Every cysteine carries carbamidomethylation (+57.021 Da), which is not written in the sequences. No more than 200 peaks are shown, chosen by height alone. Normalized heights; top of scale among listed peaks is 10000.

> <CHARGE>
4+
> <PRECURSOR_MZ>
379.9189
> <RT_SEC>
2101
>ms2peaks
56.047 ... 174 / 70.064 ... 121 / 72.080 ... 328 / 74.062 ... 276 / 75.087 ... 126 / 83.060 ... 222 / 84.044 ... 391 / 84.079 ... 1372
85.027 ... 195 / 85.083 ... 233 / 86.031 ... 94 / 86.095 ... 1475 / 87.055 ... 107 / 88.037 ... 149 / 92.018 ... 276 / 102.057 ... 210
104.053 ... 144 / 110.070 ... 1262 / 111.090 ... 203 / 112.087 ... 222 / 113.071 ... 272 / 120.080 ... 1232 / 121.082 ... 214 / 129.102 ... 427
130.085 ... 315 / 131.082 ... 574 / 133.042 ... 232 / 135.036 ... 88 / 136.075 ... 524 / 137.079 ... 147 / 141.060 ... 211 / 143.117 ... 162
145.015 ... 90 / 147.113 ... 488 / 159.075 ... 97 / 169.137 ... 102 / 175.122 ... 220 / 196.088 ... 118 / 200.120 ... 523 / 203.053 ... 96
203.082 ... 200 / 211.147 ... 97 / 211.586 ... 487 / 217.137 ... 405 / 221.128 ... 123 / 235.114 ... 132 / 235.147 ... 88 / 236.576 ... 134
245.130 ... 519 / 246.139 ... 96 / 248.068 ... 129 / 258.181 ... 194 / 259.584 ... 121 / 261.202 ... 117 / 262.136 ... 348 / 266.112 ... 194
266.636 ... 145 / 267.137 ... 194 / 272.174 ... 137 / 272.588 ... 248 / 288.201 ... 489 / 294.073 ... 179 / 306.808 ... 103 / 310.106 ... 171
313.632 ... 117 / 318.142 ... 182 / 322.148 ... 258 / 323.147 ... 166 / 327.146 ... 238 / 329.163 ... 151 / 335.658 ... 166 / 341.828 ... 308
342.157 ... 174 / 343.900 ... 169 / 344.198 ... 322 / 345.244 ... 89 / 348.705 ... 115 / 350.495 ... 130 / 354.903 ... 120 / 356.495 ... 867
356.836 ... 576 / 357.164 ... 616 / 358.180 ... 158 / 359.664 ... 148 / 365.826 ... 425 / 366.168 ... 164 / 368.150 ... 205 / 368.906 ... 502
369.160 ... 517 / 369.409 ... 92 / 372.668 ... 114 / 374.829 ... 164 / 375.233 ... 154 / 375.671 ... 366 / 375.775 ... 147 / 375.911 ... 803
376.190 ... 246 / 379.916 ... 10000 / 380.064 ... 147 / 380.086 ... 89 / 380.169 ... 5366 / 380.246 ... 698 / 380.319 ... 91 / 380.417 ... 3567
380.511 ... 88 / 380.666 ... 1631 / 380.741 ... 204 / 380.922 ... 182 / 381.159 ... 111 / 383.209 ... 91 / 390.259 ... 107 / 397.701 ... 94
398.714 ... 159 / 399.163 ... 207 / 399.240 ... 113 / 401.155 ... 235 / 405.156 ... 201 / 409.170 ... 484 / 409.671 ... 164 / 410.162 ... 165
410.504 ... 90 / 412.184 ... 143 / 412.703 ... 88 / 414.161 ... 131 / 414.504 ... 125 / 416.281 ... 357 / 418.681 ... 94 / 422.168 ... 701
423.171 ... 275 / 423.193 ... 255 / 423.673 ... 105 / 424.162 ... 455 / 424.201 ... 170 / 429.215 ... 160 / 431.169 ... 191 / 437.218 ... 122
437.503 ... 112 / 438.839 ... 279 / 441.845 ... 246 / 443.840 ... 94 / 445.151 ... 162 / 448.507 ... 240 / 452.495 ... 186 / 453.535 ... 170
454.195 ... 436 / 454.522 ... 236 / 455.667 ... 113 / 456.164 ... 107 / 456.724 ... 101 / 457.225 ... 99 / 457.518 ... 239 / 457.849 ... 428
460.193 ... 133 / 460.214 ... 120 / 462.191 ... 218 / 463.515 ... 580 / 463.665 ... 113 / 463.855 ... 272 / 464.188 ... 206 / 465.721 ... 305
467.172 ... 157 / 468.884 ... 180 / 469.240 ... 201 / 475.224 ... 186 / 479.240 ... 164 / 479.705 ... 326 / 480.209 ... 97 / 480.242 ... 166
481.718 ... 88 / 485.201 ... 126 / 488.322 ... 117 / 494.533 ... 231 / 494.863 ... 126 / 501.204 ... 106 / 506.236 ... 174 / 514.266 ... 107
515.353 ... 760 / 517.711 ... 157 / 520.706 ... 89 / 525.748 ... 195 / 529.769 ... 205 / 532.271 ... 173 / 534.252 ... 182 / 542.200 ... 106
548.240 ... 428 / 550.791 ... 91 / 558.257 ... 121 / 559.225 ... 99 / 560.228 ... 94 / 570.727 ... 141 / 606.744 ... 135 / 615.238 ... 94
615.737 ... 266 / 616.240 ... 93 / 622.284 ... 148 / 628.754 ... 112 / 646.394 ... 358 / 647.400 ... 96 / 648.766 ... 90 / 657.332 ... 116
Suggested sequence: unidentified

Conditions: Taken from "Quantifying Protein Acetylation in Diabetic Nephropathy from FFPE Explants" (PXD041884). This one is from Homo sapiens. Sample conditions: material: kidney explant tissue (formalin-fixed paraffin-embedded); clinical group: diabetic kidney disease. The protease here was trypsin. How were the spectra acquired? On 6550 iFunnel Q-TOF LC/MS, using CID.